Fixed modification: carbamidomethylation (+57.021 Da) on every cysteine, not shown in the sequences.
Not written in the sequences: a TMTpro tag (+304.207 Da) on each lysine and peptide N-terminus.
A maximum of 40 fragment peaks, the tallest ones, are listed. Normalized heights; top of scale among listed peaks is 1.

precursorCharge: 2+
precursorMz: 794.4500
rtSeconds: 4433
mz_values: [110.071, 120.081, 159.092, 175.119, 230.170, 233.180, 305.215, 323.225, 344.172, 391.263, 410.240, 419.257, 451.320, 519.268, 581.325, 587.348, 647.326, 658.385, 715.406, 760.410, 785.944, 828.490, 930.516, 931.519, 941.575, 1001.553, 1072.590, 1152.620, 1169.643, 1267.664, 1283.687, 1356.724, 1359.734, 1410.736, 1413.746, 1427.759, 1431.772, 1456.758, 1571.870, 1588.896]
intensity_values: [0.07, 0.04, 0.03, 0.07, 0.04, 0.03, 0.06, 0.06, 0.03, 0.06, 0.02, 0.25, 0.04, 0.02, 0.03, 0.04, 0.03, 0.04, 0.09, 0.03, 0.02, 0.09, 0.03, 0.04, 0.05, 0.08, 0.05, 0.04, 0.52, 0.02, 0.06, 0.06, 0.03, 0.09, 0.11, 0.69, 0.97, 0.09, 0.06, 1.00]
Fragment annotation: imm(W) (159.092) | y1+ (175.119) | cleaved tag (305.215) | y2-NH3+ (344.172) | a1+ (391.263) | internal PAAGL (410.240) | b1+ (419.257) | y4+ (519.268) | b3+ (587.348) | y5+ (647.326) | b4+ (658.385) | b5+ (715.406) | y6+ (760.410) | precursor-NH3++ (785.944) | b6+ (828.490) | y8+ (930.516) | b7+ (941.575) | y9+ (1001.553) | y10+ (1072.590) | y11-NH3+ (1152.620) | y11+ (1169.643)
Matches:
1. NPAAGLIQSAWR: very strong, 99%
Formula: C65[13C]7H115N19[15N]2O19; Error: +0.1 ppm; Explained intensity: 32%; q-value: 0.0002; Precursor neutral mass: 1586.885 Da; Residues whose order the peaks leave open: S9-W11

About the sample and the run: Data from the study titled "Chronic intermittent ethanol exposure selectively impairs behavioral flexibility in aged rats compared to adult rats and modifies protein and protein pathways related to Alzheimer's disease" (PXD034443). The sample analysed here came from Rattus norvegicus. The digestion used trypsin. Instrument for these spectra: Q Exactive HF.